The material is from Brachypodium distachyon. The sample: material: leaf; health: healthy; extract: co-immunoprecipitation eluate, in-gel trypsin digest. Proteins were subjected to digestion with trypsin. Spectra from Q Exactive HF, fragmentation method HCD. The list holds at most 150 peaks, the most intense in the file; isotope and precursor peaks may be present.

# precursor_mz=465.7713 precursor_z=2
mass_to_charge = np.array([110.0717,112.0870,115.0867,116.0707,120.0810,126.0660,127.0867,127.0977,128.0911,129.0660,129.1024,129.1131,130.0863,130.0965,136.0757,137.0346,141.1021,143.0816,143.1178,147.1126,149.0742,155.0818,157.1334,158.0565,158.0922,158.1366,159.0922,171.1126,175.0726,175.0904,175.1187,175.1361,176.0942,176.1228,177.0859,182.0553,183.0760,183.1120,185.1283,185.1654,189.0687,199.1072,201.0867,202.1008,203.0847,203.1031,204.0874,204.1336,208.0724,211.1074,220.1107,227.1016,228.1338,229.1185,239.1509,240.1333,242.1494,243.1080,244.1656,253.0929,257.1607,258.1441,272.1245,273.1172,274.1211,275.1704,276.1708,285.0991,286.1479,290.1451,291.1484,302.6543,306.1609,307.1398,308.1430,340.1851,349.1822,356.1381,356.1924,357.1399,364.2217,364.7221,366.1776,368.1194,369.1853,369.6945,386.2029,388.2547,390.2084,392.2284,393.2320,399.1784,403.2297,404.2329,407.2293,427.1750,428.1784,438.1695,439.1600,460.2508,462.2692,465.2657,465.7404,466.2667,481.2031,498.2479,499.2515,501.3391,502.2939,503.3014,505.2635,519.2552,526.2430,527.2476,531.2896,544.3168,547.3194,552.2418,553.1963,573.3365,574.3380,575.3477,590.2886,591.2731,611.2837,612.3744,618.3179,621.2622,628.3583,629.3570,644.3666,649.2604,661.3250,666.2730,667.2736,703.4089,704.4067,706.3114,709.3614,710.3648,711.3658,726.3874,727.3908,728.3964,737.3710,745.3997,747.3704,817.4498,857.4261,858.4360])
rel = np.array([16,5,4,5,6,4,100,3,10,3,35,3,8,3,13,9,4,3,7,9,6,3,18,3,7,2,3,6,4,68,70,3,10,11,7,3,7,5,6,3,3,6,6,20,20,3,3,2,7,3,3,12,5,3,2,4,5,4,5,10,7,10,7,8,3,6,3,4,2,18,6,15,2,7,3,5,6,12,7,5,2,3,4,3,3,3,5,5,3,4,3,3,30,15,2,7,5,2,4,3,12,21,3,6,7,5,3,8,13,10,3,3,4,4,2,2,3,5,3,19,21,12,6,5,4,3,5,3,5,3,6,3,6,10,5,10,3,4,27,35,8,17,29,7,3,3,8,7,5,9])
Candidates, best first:
1. INQLISSR, probability 0.90
PTMs: none
Error: -1.5 ppm
Intensity explained: 12%
Bonds covered: 6 of 7
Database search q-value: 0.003
Species: Brachypodium distachyon
Residues the ladder does not order: none
Fragment assignments: immonium R-NH3 (112.0870); immonium R (129.1131); y_1-NH3 (158.0922); y_1 (175.1187); y_1 isotope (176.1228); b_2-NH3 (211.1074); b_2 (228.1338); y_3 (349.1822); b_3 (356.1924); y_4 (462.2692); y_6 (703.4089); y_6 isotope (704.4067); y_7 (817.4498)
Likely co-fragmented peptide: AM[Oxidation]HAVIDR (2+), giving y_2 (290.1451); b_3 (356.1381); y_3 (403.2297); b_4 (427.1750); y_4 (502.2939); b_5 (526.2430); y_5 (573.3365); y_7 (857.4261)